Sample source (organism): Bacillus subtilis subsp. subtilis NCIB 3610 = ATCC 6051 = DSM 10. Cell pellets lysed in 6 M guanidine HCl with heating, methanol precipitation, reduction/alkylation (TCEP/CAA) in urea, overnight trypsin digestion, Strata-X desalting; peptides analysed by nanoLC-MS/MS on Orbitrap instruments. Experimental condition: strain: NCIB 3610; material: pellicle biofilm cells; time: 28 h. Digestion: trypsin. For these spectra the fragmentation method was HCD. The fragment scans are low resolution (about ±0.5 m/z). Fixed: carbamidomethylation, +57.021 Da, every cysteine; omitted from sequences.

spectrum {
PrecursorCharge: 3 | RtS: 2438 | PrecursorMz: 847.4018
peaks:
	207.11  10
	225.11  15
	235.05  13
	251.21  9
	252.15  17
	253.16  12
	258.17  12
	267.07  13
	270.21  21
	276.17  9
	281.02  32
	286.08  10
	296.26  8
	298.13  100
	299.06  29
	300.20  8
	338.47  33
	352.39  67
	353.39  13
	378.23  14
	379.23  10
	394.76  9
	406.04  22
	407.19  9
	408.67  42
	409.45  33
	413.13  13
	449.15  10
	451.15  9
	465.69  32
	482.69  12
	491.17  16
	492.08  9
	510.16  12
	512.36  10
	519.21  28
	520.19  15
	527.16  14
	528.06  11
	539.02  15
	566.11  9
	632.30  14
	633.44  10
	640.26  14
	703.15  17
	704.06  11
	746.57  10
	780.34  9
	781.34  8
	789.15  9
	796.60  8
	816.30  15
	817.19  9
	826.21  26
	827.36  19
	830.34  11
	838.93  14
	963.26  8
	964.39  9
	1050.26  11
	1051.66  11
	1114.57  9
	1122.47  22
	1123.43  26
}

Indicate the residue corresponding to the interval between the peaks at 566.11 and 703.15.
A gap of 137.04 fits histidine (H), residue mass 137.06.

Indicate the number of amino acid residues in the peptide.
It has 21 residues.

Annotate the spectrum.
{"y3^2": 207.11, "y2": 276.17, "b2": 298.13, "b6^2": 352.39, "b7^2": 408.67, "y3": 413.13, "b8^2": 465.69, "b4-H2O": 491.17, "y4-NH3": 510.16, "y4": 527.16, "b5": 566.11, "y5": 640.26, "b6": 703.15, "b14^2": 789.15, "b7": 816.30, "b7 isotope": 817.19, "y6": 826.21, "y7": 963.26, "y8": 1050.26, "y19^2": 1122.47}

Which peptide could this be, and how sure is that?
HCPNGHLIFVDEASHWINHEK 0.99

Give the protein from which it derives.
AB hydrolase superfamily protein YfhM (yfhM, O31581), residues 251 to 271.

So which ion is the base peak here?
The annotation at m/z 298.13 is b2, which stands for the first 2 residues (HC), charge 1+.

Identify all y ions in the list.
y2, y3, y4, y5, y6, y7, y8 and y19.

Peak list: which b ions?
b2, b5, b6, b7, b8 and b14.